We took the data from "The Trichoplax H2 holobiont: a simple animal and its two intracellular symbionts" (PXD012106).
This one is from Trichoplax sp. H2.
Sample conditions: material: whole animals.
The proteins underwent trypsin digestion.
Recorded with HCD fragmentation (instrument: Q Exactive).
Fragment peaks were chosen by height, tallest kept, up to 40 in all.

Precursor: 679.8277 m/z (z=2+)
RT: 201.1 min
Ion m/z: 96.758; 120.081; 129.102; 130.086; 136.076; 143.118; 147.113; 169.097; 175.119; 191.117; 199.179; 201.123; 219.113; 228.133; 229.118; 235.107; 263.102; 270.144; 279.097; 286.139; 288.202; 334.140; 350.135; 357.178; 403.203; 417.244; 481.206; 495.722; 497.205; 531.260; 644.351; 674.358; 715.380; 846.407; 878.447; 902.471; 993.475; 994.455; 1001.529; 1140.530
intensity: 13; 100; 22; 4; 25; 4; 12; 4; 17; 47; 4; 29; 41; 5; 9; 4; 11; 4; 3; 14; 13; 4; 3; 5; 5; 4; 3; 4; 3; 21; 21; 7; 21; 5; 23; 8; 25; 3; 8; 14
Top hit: FAFDYALQNNR (near certain)
Formula: C62H87N17O18
Monoisotopic mass: 1357.6415 Da
Share of listed intensity explained: 68%
Bonds covered: 8 of 10
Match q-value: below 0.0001
Protein match: Isopropylmalate dehydrogenase-like domain-containing protein (TRIADDRAFT_63943, B3RY01)
Precursor neutral mass: 1357.641 Da
What each peak is: 120.08 (Imm-F) | 136.08 (Imm-Y) | 175.12 (y1) | 191.12 (a2) | 219.11 (b2) | 235.11 (internal YA) | 263.10 (internal FD) | 279.10 (internal DY) | 334.14 (internal AFD) | 350.14 (internal DYA) | 403.20 (y3) | 481.21 (b4) | 497.21 (internal AFDY) | 531.26 (y4) | 644.35 (y5) | 715.38 (y6) | 878.45 (y7) | 993.48 (y8) | 1140.53 (y9)